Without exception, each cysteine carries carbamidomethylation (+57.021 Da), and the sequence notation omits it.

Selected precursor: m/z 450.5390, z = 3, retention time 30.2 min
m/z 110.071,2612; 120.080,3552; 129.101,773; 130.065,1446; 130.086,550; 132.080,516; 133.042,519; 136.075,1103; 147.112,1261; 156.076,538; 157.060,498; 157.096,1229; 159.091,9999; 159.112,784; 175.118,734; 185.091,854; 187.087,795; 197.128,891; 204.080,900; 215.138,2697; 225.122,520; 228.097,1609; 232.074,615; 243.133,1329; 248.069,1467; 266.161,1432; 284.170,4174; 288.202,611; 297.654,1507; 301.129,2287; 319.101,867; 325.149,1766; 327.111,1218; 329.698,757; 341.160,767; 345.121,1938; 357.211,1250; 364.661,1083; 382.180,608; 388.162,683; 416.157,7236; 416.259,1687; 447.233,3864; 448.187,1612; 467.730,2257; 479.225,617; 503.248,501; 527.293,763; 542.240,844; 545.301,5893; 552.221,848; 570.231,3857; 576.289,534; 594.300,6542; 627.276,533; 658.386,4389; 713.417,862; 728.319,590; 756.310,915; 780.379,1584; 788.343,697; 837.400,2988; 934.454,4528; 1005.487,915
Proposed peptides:
1. PSCAPGWFYHK, almost certain
Mods: only the fixed ones | Chemical formula: C64H84N16O15S | Calculated monoisotopic mass: 1348.6023 Da | Precursor error: -5.3 ppm | Intensity explained: 69% | Protein match: Regenerating islet-derived protein 4 (REG4, Q9BYZ8) | Protein positions: 28-38 | Organism: Homo sapiens | Precursor neutral mass: 1348.595 Da | Order not fixed by the main ion series: P1-S2
Annotated peaks:
mz,ion
147.112,y1
284.170,y2
447.233,y3
594.300,y4
297.654,y4²⁺
780.379,y5
837.400,y6
934.454,y7
467.730,y7²⁺
1005.487,y8
503.248,y8²⁺
185.091,b2
345.121,b3
416.157,b4
570.231,b6
756.310,b7
129.101,y1-H2O
130.086,y1-NH3
266.161,y2-H2O
576.289,y4-H2O
382.180,y5-NH3²⁺
327.111,b3-H2O
552.221,b6-H2O
157.096,a2
388.162,a4
542.240,a6
728.319,a7
204.080,internal-CA-CO
232.074,internal-CA
248.069,internal-SC
301.129,internal-YH
341.160,internal-PGW
788.343,internal-PGWFYH
110.071,H immonium
120.080,F immonium
133.042,C(cam) immonium
136.075,Y immonium
159.091,W immonium

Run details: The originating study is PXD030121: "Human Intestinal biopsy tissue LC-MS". The sample was prepared from Homo sapiens. Experimental condition: material: colon biopsy tissue; clinical group: severe ulcerative colitis; treatment: none (no infliximab history). The protease here was trypsin. The peptide ions were fragmented by HCD; the mass spectrometer was Orbitrap Exploris 480.